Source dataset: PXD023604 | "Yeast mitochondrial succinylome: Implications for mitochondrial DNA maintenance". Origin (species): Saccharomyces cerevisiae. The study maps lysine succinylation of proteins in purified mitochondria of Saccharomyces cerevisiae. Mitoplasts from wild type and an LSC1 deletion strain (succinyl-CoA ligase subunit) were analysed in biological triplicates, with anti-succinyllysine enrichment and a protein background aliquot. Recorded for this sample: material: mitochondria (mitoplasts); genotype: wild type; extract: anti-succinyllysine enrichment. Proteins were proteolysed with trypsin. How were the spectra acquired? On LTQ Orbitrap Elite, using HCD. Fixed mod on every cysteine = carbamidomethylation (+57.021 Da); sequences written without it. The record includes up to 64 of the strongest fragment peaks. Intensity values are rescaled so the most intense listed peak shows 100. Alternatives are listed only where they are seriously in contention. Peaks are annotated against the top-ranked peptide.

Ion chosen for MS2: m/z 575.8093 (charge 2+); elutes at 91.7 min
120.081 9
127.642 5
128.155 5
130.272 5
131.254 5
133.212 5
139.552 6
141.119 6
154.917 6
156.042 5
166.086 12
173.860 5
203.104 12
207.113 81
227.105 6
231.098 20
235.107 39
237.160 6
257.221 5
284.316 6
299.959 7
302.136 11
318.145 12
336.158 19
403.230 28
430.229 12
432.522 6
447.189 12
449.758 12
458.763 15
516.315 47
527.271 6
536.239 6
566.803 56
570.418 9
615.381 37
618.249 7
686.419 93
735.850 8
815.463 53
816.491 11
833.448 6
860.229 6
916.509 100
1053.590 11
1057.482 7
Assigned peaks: y(2) = 403.230, y(3) = 516.315, y(4) = 615.381, y(5) = 686.419, y(6) = 815.463, y(7) = 916.509, y(7)++ = 458.763, b(2) = 235.107, b(3) = 336.158, b(5) = 536.239, y(7)-H2O++ = 449.758, b(3)-H2O = 318.145, b(4)-H2O = 447.189, a(2) = 207.113, p-H2O++ = 566.803, int TE-CO = 203.104, int TE = 231.098, int TEA = 302.136, imm F = 120.081
Peptide: SFTEAVIK(+100.02)R (0.90)
PTMs: succinylation on K8; Theoretical neutral mass: 1149.6030 Da; Precursor error: +0.9 ppm; Intensity explained: 78%; Bond coverage: 6 of 8; Protein: Isocitrate dehydrogenase [NAD] subunit 2, mitochondrial (IDH2, P28241); Location: 360-368; Neutral mass: 1149.604 Da